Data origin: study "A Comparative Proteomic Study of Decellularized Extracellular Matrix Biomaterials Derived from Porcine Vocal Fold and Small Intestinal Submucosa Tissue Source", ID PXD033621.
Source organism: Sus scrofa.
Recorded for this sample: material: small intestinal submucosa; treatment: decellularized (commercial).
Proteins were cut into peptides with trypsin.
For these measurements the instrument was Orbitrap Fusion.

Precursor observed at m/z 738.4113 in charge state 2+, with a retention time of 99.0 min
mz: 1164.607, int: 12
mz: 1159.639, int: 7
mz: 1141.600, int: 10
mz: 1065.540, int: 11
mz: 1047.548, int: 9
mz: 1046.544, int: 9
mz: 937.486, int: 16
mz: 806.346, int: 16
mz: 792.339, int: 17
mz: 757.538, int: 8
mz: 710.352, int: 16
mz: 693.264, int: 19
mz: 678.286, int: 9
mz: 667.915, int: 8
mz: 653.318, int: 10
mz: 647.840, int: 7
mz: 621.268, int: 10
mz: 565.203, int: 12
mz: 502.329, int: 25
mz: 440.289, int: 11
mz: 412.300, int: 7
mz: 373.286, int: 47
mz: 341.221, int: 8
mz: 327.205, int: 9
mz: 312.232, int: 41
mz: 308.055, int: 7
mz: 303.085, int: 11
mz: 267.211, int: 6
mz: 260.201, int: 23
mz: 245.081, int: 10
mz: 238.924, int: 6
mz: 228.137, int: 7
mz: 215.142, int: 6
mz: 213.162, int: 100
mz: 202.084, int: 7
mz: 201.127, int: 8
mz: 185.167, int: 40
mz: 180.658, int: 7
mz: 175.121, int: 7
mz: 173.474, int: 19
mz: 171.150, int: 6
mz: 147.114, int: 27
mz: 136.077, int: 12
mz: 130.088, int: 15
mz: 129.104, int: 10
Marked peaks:
  147.114 y1 +K
  260.201 y2 +L
  373.286 y3 +L
  502.329 y4 +E
  653.318 y5 +C[Trioxidation]
  710.352 y6 +G
  937.486 y9 +GGI
  1065.540 y11 +GA
  1164.607 y12 +V
  213.162 b2 +VL
  312.232 b3 +V
  129.104 y1-H2O
  130.088 y1-NH3
  185.167 a2
  228.137 int(VGA)
  327.205 int(VVGA)
Ranked matches:
1. VLVVGAGGIGC[Trioxidation]ELLK, 0.90
PTMs: trioxidation on C11
Formula: C64H114N16O21S
Cleavages seen: 10 of 14
Residues whose order the peaks leave open: V1-L2, G5-A6, G7-I9